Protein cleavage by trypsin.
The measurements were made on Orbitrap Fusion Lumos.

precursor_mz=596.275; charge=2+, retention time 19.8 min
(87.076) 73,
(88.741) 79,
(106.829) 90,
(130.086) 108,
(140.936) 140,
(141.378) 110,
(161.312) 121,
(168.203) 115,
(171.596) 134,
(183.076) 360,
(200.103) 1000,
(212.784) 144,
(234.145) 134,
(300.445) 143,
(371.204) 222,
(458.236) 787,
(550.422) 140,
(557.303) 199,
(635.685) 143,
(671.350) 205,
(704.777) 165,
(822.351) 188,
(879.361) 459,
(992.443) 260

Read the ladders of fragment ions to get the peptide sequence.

The precursor at m/z 596.275, charge 2+, has a neutral mass of 1190.535 Da.

The y ladder begins at 19.018 (water plus a proton) and is read from the C-terminus:
y2 234.145: +215.127 = a gap, perhaps K + S
y3 371.204: +137.059 = H
y4 458.236: +87.032 = S
y5 557.303: +99.067 = V
y6 671.350: +114.047 = N
y7 822.351: +151.001 = C(+47.98)
y8 879.361: +57.010 = G
y9 992.443: +113.082 = L/I
MH+ - last y ion: 199.10 = a gap, perhaps A + Q

So far the sequence reads [199.10]LGC(triox)NVSH[215.127], with masses in place of the unread parts. L stands for leucine or isoleucine, which have the same mass.

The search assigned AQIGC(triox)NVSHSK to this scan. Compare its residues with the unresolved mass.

199.10 Da is AQ, whose residues add up to 199.096.
215.127 Da is SK, whose residues add up to 215.127.
Total: 1190.535 Da calculated, 1190.535 Da from the precursor.

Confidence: highly likely, 90%
Marked peaks: 200.103 [b2]; 458.236 [y4]; 879.361 [y8]; 183.076 [b2-NH3]; 992.443 [y9]; 371.204 [y3]; 671.350 [y6]; 557.303 [y5]; 822.351 [y7]; 234.145 [y2]; 130.086 [y1-NH3]